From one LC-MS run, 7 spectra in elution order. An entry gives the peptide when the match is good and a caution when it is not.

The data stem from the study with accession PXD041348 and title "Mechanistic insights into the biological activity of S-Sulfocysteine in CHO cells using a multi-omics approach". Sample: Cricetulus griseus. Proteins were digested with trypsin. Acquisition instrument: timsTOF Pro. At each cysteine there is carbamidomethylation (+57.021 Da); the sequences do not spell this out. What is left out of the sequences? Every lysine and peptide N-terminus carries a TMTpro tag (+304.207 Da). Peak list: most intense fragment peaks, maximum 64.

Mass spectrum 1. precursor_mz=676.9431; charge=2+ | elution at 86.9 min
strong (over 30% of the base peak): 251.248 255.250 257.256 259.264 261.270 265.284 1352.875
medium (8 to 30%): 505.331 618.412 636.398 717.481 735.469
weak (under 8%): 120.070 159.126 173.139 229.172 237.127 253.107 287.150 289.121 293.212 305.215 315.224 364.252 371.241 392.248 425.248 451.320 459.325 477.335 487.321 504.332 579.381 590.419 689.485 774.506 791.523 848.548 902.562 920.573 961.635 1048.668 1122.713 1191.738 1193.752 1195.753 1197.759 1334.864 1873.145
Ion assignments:
451.32: y1
579.38: y2
636.40: y3
735.47: y4
848.55: y5
961.64: y6
392.25: b1
505.33: b2
618.41: b3
717.48: b4
774.51: b5
902.56: b6
487.32: b2-H2O
364.25: a1
477.34: a2
590.42: a3
689.49: a4
1352.88: parent
305.22: cleaved tag
Suggested sequence: SLIVGQK
Chance of being right: 0.90
Other possibilities: none
Calculated mass: 1351.8684 Da
Precursor neutral mass: 1351.872 Da
Order not shown by the fragments: none

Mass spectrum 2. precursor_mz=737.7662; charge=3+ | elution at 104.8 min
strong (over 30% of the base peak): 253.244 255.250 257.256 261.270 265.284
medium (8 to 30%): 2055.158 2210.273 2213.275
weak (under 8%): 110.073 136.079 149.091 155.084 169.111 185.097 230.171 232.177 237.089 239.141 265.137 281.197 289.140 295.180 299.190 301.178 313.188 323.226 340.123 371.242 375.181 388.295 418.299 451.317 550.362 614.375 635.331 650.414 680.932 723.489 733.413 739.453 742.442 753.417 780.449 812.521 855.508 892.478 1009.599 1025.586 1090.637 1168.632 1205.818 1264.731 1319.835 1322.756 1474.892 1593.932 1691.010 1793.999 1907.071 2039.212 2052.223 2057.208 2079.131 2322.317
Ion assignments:
451.32: y1
1794.00: y10
418.30: b1
892.48: b5
Suggested sequence: IMEVDYSVSKK
Chance of being right: 0.90
Other possibilities: none
Calculated mass: 2210.2802 Da
Precursor neutral mass: 2210.277 Da
Order not shown by the fragments: M2-D5, Y6-K10

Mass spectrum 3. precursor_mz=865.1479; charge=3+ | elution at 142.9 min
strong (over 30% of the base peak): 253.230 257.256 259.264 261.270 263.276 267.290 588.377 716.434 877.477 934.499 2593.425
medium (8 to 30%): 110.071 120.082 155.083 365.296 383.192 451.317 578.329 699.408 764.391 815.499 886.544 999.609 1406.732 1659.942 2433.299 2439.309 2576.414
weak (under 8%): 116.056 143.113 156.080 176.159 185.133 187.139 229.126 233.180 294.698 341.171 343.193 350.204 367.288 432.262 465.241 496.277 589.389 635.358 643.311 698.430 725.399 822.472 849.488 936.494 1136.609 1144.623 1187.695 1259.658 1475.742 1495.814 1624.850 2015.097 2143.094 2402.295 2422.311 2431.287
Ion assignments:
451.32: y1
588.38: y2
294.70: y2^2
716.43: y3
815.50: y4
886.54: y5
999.61: y6
1187.70: y8
725.40: y10^2
1659.94: y12
465.24: b1
578.33: b2
635.36: b3
764.39: b4
877.48: b5
934.50: b6
1144.62: b8
1259.66: b9
1406.73: b10
2143.09: b17
699.41: y3-NH3
350.20: y3-NH3^2
1475.74: b11-H2O
2593.43: parent
383.19: internal-GPLD
110.07: imm H
120.08: imm F
Suggested sequence: CLGEIGPLDFSTIAVQHK
Chance of being right: 0.99
Other possibilities: none
Calculated mass: 2592.4231 Da
Precursor neutral mass: 2592.422 Da
Order not shown by the fragments: P7-L8, S11-T12

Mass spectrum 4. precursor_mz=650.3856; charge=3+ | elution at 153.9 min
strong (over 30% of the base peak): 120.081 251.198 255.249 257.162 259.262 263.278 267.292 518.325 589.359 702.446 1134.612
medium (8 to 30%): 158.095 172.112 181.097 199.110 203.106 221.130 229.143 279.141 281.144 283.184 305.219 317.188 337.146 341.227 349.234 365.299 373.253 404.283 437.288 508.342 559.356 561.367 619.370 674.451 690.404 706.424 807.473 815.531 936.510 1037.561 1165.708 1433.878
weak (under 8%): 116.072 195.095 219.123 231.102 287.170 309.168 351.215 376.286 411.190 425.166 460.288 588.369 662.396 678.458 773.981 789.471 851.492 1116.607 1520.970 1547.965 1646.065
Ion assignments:
373.25: y3
460.29: y4
559.36: y5
706.42: y6
807.47: y7
936.51: y8
1037.56: y9
1134.61: y10
404.28: b1
518.33: b2
589.36: b3
702.45: b4
815.53: b5
158.10: y1-NH3
257.16: y2-NH3
1116.61: y10-H2O
376.29: a1
561.37: a3
674.45: a4
120.08: imm F
Suggested sequence: VNALLPTETFVSVVR
Chance of being right: 0.99
Other possibilities: none
Calculated mass: 1948.1318 Da
Precursor neutral mass: 1948.135 Da
Order not shown by the fragments: V13-R15

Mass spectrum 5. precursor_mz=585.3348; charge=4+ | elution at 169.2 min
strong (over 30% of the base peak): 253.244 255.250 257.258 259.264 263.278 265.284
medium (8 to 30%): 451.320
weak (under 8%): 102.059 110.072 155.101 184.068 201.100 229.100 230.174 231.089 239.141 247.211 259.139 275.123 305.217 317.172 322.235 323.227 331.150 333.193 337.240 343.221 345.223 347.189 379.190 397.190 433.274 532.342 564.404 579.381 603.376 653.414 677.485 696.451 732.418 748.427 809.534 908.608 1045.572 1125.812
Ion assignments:
451.32: y1
579.38: y2
433.27: b1
532.34: b2
603.38: b3
732.42: b4
1045.57: b7
305.22: cleaved tag
Suggested sequence: QVAELAECIGSALIQK
Chance of being right: 0.90
Other possibilities: none
Calculated mass: 2337.3223 Da
Precursor neutral mass: 2337.310 Da
Order not shown by the fragments: L5-E7, C8-I14

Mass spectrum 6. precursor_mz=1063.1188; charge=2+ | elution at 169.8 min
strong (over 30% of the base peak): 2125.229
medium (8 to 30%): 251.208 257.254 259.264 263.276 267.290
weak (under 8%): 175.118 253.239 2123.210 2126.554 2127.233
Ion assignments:
175.12: y1
2125.23: parent
Suggested sequence: DLLGQDIFLIGPPGPLR
Chance of being right: 0.60
Other possibilities: none
Precursor neutral mass: 2124.223 Da

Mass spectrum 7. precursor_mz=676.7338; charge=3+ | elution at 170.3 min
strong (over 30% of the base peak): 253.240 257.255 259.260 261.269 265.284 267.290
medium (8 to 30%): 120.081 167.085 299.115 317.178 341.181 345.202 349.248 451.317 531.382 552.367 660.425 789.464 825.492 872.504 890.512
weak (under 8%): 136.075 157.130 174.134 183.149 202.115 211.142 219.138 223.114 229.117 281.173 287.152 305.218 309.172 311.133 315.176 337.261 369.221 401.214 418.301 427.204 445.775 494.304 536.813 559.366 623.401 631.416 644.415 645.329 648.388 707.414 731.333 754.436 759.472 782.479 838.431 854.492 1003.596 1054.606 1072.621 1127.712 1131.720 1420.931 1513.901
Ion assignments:
451.32: y1
552.37: y2
623.40: y3
754.44: y4
825.49: y5
418.30: b1
531.38: b2
660.43: b3
789.46: b4
890.51: b5
1003.60: b6
872.50: b5-H2O
1072.62: b7-H2O
Suggested sequence: LIEETISIAMATK
Chance of being right: 0.90
Other possibilities: none
Calculated mass: 2027.1834 Da
Precursor neutral mass: 2027.180 Da
Order not shown by the fragments: S7-I8